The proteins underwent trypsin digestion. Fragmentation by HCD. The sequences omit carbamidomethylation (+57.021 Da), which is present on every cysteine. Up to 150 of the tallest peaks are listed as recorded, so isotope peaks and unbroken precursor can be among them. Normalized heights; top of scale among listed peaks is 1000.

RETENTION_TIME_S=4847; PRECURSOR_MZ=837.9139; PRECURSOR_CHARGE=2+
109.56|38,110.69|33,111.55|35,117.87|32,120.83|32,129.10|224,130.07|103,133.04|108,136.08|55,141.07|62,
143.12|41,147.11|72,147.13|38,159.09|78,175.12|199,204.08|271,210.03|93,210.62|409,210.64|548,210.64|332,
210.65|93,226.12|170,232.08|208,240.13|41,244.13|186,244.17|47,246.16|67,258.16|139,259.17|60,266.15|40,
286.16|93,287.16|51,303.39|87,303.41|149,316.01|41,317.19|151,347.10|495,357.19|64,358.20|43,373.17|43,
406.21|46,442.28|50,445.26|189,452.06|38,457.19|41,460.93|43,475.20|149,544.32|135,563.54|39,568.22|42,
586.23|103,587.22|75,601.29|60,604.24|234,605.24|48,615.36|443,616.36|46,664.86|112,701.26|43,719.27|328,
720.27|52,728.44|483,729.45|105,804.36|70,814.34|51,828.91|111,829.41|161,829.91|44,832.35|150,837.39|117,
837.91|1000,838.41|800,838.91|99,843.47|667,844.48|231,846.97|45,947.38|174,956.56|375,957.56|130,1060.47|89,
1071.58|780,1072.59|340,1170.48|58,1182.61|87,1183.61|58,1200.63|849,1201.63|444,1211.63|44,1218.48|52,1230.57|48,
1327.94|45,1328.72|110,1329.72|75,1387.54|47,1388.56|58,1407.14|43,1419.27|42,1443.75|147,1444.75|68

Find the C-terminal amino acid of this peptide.
Arginine, i.e. R.

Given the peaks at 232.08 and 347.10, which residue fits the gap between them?
For a gap of 115.02, the match is aspartate (D), with residue mass 115.03.

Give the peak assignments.
133.04 = a1; 175.12 = y1; 204.08 = a2; 232.08 = b2; 244.13 = DK internal; 246.16 = y2; 317.19 = y3; 347.10 = b3; 373.17 = DKE internal; 445.26 = y4; 457.19 = b4-H2O; 475.20 = b4; 544.32 = y5; 586.23 = b5-H2O; 587.22 = b5-NH3; 604.24 = b5; 605.24 = b5 iso1; 615.36 = y6; 616.36 = y6 iso1; 664.86 = y12^2; 701.26 = b6-H2O; 719.27 = b6; 720.27 = b6 iso1; 728.44 = y7; 729.45 = y7 iso1; 804.36 = a7; 814.34 = b7-H2O; 828.91 = parent-H2O^2; 829.41 = parent-NH3^2; 829.91 = parent-NH3^2 iso1; 832.35 = b7; 837.91 = parent^2; 838.41 = parent^2 iso1; 838.91 = parent^2 iso2; 843.47 = y8; 844.48 = y8 iso1; 947.38 = b8; 956.56 = y9; 957.56 = y9 iso1; 1060.47 = b9; 1071.58 = y10; 1072.59 = y10 iso1; 1182.61 = y11-H2O; 1183.61 = y11-H2O iso1; 1200.63 = y11; 1201.63 = y11 iso1; 1230.57 = b11; 1328.72 = y12; 1329.72 = y12 iso1; 1443.75 = y13; 1444.75 = y13 iso1

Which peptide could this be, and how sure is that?
#1 CADKEDIDIAVQAAR (confidence 99%)